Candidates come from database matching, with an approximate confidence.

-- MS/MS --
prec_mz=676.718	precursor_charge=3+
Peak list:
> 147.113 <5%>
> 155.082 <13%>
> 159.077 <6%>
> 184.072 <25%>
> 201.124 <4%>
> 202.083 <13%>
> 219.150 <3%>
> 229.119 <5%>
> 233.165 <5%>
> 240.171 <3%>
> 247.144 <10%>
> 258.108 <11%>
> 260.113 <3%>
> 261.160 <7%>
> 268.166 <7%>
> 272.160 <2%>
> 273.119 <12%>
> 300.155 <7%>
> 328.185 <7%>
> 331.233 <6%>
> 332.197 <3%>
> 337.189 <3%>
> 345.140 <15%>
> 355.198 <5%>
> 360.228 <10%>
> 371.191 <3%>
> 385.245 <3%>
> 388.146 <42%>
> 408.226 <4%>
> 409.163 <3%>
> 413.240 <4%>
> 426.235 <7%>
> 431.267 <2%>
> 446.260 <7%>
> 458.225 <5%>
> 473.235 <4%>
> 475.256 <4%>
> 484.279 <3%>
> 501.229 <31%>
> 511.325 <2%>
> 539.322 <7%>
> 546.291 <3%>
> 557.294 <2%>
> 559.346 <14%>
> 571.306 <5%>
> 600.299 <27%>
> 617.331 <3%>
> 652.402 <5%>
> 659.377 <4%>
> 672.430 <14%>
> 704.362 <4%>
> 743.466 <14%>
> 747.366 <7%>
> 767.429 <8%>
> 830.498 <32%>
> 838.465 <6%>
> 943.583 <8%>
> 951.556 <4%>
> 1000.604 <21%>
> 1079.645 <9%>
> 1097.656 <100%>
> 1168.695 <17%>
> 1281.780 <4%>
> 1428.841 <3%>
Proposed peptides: {"(carb)-SAADIVFLAPGLSAIIDALK": 0.90}
Modified residues: carbamylation on the N-terminus
Molecular formula: C93H154N22O28
Calculated monoisotopic mass: 2027.1303 Da
Measured neutral mass: 2027.132 Da
Order not shown by the fragments: S1-A2, A18-L19
Fragment ions:
147.113,y1
155.082,int(PG)
159.077,int(SA)
184.072,b2-H2O
201.124,int(LS)
202.083,b2
219.150,int(VF-CO)
229.119,int(DI)
233.165,int(FL-CO)
247.144,int(VF)
258.108,int(AAD)
261.160,int(FL)
268.166,int(PGL)
272.160,int(LSA)
273.119,b3
300.155,int(ADI)
328.185,int(DIV)
331.233,y3
332.197,int(FLA)
355.198,int(PGLS)
360.228,int(IVF)
371.191,int(AADI)
385.245,int(LSAI)
388.146,b4
413.240,int(AIID)
426.235,int(PGLSA)
431.267,int(VFLA)
446.260,y4
473.235,a5
475.256,int(DIVF)
501.229,b5
539.322,int(PGLSAI)
559.346,y5
600.299,b6
672.430,y6
743.466,y7
747.366,b7
830.498,y8
943.583,y9
1000.604,y10
1079.645,y11-H2O
1097.656,y11
1168.695,y12
1281.780,y13
1428.841,y14

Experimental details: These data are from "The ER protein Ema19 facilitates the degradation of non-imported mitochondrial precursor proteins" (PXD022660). Species listed for the study: Chlamydomonas reinhardtii and Saccharomyces cerevisiae. Recorded for this sample: material: cell lysate; medium: full medium with 2% glucose; extract: GFP-Trap co-immunoprecipitation, on-bead tryptic digest. Proteins were digested with trypsin. Measurements were performed with Q Exactive HF as the instrument. The peak lists were processed by MaxQuant, which moves fragments of known charge to their 1+ m/z.